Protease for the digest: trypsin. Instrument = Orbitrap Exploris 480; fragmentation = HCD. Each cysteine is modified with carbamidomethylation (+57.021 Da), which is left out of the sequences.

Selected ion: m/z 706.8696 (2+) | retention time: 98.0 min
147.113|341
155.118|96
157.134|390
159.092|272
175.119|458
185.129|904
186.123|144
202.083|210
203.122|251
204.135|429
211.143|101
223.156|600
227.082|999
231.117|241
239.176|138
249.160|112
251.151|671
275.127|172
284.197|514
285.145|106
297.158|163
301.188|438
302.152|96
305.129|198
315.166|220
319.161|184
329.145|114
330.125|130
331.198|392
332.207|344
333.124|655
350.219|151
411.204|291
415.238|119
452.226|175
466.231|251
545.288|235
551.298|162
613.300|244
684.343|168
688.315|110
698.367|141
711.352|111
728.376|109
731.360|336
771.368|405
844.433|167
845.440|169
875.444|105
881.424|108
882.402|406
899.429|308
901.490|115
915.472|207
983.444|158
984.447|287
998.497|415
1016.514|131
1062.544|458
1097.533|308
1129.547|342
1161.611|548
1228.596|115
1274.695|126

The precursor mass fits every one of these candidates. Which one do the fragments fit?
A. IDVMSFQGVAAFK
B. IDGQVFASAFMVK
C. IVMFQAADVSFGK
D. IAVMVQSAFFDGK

The answer is D.

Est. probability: 99%
Peak assignments:
147.113,y1
204.135,y2
319.161,y3
466.231,y4
613.300,y5
684.343,y6
771.368,y7
899.429,y8
998.497,y9
1129.547,y10
1228.596,y11
185.129,b2
284.197,b3
415.238,b4
186.123,y2-H2O
881.424,y8-H2O
882.402,y8-NH3
157.134,a2
297.158,VQS-H2O internal
302.152,AVM internal
315.166,VQS internal